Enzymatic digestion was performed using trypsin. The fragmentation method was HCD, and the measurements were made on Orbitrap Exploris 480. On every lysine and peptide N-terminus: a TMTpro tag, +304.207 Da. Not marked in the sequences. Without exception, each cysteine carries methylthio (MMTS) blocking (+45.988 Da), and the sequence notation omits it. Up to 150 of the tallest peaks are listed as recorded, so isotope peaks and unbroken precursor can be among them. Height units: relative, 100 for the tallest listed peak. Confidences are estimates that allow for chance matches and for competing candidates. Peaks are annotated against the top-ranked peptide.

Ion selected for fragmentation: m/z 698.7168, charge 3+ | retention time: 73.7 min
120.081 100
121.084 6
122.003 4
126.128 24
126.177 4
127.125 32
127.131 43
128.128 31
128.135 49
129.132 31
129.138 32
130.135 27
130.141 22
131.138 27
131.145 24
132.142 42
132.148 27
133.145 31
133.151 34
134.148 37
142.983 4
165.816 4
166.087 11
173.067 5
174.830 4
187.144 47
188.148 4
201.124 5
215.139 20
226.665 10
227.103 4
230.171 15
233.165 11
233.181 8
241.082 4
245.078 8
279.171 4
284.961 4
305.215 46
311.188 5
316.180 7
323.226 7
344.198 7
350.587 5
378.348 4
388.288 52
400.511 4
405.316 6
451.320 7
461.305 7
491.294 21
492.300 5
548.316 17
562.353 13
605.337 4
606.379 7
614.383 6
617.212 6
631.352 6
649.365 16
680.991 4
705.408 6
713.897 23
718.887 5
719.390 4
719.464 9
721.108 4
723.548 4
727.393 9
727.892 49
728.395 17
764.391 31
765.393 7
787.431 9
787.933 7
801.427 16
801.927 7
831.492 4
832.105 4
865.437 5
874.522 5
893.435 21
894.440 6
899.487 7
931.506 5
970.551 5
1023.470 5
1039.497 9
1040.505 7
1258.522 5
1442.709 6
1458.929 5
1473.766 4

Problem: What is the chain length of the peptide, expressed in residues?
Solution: It has 12 residues.

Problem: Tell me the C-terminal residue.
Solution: Phenylalanine, written F.

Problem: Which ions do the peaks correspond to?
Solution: y1 +F 166.087, y2 +I 279.171, b1 +W 491.294, b2 +G 548.316, b3 +T 649.365, b4 +D 764.391, b5 +E 893.435, b7^2+ +EK 727.892, b8^2+ +F 801.427, b3-18 631.352, b7-18^2+ 718.887, b10-18^2+ 899.487, a5 865.437, imm F 120.081, intact tag 305.215, reporter ion 126.128, reporter ion 127.125, reporter ion 127.131, reporter ion 128.128, reporter ion 128.135, reporter ion 129.132, reporter ion 129.138, reporter ion 130.135, reporter ion 130.141, reporter ion 131.138, reporter ion 131.145, reporter ion 132.142, reporter ion 132.148, reporter ion 133.145, reporter ion 133.151, reporter ion 134.148, imm F isotope 121.084, b1 isotope 492.300, b7-18^2+ isotope 719.390, b7^2+ isotope 728.395, b4 isotope 765.393, b8^2+ isotope 801.927, b5 isotope 894.440

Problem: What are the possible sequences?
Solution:
#1 WGTDEEKFITIF (0.99)

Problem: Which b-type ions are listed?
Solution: b1, b2, b3, b4, b5, b7 and b8.

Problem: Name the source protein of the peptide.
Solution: Annexin A5 (ANXA5, P08758), residues 187 to 198.